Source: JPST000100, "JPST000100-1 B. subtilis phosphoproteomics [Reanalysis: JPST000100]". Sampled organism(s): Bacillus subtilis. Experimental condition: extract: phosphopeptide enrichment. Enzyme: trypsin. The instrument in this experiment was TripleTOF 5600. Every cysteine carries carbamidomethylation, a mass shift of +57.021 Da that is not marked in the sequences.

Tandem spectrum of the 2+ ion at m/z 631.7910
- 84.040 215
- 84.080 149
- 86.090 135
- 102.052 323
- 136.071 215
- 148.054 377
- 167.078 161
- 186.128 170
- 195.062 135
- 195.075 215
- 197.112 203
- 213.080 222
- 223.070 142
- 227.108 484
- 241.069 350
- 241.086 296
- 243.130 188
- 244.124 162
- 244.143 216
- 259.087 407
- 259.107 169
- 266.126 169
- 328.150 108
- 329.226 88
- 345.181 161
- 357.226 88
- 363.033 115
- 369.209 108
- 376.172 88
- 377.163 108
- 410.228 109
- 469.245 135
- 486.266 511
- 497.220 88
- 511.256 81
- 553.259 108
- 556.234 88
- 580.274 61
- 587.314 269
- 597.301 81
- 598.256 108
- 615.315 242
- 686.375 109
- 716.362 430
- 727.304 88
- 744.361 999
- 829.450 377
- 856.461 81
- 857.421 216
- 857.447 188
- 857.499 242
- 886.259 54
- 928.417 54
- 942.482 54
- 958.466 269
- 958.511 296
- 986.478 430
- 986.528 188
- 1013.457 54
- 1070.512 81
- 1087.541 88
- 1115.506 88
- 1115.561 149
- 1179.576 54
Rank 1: SRIEEELEEE
Reliability: confident
Modifications: none
Chemical formula: C51H83N13O24
Calculated monoisotopic mass: 1261.5674 Da
Precursor error: +0.0 ppm
Backbone bonds with an ion: 8 of 9
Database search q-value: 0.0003
Protein: Nicotinate phosphoribosyltransferase (pncB, O32090)
Protein positions: 481-490
Organism: Bacillus subtilis
Precursor neutral mass: 1261.567 Da
Residues the ladder does not order: S1-R2
Peaks accounted for: b6 744.361; b4 486.266; a6 716.362; b8 986.478; a7 829.450; a5 587.314; b5 615.315; b2 244.143; b7 857.447; b4-NH3 469.245; a3 329.226; b3 357.226; b9 1115.506; b5-H2O 597.301